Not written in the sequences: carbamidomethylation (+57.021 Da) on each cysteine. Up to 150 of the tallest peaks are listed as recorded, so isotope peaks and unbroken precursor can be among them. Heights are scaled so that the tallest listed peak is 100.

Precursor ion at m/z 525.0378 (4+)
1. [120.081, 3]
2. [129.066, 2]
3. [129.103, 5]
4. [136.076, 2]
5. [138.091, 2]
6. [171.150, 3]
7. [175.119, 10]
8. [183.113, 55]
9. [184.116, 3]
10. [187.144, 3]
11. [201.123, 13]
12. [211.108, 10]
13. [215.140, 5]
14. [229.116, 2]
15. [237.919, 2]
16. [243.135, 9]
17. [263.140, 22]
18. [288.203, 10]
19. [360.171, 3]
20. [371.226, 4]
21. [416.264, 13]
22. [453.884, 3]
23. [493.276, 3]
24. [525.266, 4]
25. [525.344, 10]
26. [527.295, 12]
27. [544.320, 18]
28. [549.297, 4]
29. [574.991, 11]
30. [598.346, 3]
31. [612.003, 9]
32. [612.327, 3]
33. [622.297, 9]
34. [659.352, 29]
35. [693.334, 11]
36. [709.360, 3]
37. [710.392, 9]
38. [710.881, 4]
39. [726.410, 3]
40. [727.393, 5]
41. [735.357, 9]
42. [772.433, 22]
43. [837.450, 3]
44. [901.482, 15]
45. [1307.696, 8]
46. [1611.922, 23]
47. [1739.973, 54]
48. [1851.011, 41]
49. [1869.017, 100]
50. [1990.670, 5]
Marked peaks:
175.119  y1
201.123  a2
211.108  b2-18
215.140  int(LE-28)
229.116  b2
243.135  int(LE)
288.203  y2
416.264  y3
527.295  y4-17
544.320  y4
659.352  y5
710.881  b12-18^2+
772.433  y6
901.482  y7
1307.696  b11-18
1611.922  y13
1739.973  y14
1851.011  y15-18
1869.017  y15
Suggested sequence: EVEQLRAEKLEIDQQLR (confidence 99%)
Molecular formula: C89H153N27O31; Explained intensity: 65%; Backbone bonds with an ion: 10 of 16; Protein match: Fragile X mental retardation syndrome-related protein 1 (LOC113496729, A0A7E5VU29); Location: 364-380; Taxon: Trichoplusia ni; Measured neutral mass: 2096.122 Da

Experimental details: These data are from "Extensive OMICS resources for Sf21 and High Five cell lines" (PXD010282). The study's record names Spodoptera frugiperda and Trichoplusia ni. Conditions of this sample: strain: High Five; material: cells; extract: tryptic peptides, high pH reversed-phase prefractionated; method: MaxQuant Andromeda peak list, HCD FTMS. The peptides come from proteins digested with trypsin. Peaks come from MaxQuant's processed lists, in which most multiply charged fragments are given as 1+.